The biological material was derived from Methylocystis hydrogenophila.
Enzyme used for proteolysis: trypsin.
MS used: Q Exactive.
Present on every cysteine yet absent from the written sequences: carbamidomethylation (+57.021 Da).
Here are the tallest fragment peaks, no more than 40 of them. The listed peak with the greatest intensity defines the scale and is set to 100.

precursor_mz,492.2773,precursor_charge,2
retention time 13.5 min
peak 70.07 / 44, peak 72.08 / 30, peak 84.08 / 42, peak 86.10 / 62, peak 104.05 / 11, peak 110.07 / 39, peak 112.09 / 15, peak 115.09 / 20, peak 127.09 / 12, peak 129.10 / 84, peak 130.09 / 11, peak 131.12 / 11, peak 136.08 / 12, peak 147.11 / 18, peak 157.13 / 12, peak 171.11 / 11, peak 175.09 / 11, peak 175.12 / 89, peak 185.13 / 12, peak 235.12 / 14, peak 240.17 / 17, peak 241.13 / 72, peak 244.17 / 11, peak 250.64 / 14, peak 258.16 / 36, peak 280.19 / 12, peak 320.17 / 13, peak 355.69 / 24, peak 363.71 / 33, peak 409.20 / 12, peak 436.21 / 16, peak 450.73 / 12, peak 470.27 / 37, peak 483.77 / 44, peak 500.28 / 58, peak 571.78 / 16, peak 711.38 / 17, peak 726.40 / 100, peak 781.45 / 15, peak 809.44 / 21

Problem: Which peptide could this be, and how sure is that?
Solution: TRPFHAVR
Certainty: fairly confident, 85%
Also possible: -

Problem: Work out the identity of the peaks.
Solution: 175.12 y1 | 726.40 y6 | 363.71 y6^2 | 258.16 b2 | 320.17 b5^2 | 355.69 b6^2 | 809.44 b7 | 241.13 b2-17 | 781.45 a7 | 483.77 prec-17^2 | 171.11 internal-AV | 70.07 imm P | 72.08 imm V | 110.07 imm H | 112.09 imm R-17

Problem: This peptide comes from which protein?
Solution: UTP--glucose-1-phosphate uridylyltransferase (galU, A0ABX6EMT8, Methylocystis rosea), residues 246 to 253.

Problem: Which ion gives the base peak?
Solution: The m/z 726.40 peak is y6, meaning the last 6 residues (PFHAVR), charge 1+.

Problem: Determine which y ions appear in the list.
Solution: y1 and y6.